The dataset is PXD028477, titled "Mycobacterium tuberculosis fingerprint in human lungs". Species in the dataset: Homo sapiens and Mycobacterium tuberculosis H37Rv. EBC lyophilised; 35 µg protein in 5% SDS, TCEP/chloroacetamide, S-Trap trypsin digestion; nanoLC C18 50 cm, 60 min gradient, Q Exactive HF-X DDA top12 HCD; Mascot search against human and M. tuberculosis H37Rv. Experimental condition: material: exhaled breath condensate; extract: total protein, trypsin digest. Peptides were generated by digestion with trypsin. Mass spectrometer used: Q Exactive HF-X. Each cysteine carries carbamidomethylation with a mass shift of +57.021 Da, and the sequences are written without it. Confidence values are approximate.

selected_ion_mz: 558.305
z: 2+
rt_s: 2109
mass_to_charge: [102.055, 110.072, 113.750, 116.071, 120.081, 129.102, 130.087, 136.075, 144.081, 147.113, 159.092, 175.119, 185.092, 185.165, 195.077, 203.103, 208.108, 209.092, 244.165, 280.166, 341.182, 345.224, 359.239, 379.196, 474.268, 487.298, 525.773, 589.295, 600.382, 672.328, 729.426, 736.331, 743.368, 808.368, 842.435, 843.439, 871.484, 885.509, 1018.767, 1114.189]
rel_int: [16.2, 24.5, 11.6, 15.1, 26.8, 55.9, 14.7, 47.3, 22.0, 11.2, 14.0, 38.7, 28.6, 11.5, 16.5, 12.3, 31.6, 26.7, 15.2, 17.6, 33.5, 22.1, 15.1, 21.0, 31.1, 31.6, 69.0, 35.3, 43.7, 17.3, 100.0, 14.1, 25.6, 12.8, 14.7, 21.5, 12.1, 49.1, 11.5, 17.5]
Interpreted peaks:
* 175.12 = y1 +R
* 359.24 = y3 +AL
* 487.30 = y4 +Q
* 600.38 = y5 +L
* 729.43 = y6 +E
* 885.51 = y8 +GV
* 102.06 = a1
* 203.10 = a2
Peptide matches: {"ETGVELQALR": "99%"}
PTMs: none; Calculated mass: 1114.5982 Da; Intensity explained: 29%; Bonds covered: 6 of 9; Protein match: Exopolyphosphatase 1 (ppx1, P9WHV5)